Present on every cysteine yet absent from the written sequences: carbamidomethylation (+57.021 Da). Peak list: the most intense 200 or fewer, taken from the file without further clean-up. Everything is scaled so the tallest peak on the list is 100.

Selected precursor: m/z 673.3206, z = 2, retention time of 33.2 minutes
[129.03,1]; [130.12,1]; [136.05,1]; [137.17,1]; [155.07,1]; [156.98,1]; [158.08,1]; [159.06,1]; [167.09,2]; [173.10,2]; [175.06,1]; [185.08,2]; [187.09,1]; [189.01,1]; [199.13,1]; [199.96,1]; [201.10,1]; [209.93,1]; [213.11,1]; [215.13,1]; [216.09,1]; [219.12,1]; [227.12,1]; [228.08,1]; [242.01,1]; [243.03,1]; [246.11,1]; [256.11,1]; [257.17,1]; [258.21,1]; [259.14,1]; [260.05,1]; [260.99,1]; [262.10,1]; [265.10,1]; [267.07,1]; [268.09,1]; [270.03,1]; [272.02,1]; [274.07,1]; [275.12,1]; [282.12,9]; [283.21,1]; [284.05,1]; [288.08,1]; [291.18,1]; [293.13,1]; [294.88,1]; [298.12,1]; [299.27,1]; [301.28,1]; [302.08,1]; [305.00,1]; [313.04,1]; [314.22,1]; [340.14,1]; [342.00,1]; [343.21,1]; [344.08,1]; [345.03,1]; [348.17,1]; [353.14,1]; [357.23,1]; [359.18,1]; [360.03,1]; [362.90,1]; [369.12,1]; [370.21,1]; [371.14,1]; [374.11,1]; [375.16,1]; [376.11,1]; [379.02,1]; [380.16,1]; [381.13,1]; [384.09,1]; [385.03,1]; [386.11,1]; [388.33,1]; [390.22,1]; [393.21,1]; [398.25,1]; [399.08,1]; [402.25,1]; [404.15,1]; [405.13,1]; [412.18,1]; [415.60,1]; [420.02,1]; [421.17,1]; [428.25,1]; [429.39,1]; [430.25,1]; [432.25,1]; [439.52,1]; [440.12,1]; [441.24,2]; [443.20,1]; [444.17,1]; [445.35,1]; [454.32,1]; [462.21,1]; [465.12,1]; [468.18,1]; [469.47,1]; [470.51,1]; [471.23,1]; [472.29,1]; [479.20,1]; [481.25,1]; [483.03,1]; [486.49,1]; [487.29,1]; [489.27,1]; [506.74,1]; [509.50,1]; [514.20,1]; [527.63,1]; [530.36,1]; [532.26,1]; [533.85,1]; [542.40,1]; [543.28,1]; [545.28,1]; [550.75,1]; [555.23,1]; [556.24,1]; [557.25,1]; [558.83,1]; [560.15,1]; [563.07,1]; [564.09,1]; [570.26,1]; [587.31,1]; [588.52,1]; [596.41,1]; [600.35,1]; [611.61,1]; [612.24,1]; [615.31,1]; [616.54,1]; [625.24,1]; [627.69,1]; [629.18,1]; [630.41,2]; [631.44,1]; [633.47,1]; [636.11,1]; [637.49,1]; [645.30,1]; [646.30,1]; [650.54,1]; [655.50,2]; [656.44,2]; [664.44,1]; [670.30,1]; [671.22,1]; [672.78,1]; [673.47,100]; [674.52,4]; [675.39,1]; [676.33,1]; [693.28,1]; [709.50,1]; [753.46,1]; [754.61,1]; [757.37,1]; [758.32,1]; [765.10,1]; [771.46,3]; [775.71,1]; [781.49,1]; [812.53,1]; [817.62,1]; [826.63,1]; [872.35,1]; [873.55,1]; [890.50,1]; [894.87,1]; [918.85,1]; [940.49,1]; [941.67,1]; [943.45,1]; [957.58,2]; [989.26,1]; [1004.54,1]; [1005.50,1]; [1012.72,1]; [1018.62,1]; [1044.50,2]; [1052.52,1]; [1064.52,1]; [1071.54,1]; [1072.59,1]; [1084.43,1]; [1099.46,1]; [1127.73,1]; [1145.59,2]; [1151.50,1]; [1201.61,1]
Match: SLTSWTNDQGAR(+10)
ID confidence: high, 99%
Formula: C49[13C]6H86N14[15N]4O21; Theoretical neutral mass: 1344.6298 Da; Share of listed intensity explained: 13%; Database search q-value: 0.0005; Species: Homo sapiens; Neutral mass: 1344.627 Da; Order not fixed by the main ion series: S1-L2, Q9-G10
Peak labels:
* 771.46 = y7
* 957.58 = y8
* 173.10 = a2
* 1145.59 = y10
* 441.24 = y4
* 1044.50 = y9
* 167.09 = y1-H2O
* 185.08 = y1
* 201.10 = b2
* 556.24 = y5
* 670.30 = y6
* 371.14 = b4-H2O
* 159.06 = immonium W
* 664.44 = parent-H2O++
* 284.05 = b3-H2O
* 386.11 = y7++
* 479.20 = y8++
* 274.07 = a3
* 256.11 = y2
* 671.22 = y6 iso1
* 302.08 = b3
* 557.25 = y5 iso1

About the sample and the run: The sample was sourced from Homo sapiens. SILAC-labelled HEK293 Flp-In T-REx cells, siRNA knockdown for 72 h, equal lysate amounts mixed, urea lysis, reduction/alkylation, tryptic in-solution digestion; Vanquish Neo UHPLC coupled to Orbitrap Ascend Tribrid. Sample conditions: strain: HEK293 Flp-In T-REx; material: whole cell lysate; medium: SILAC DMEM high glucose with 10% dialyzed FBS; time: 72 h after siRNA transfection; silac mix: TRABD siRNA versus non-targeting siRNA. Proteolytic enzyme: trypsin. The fragmentation method was HCD, and the measurements were made on Orbitrap Ascend. Fragment m/z values are accurate only to about 0.5.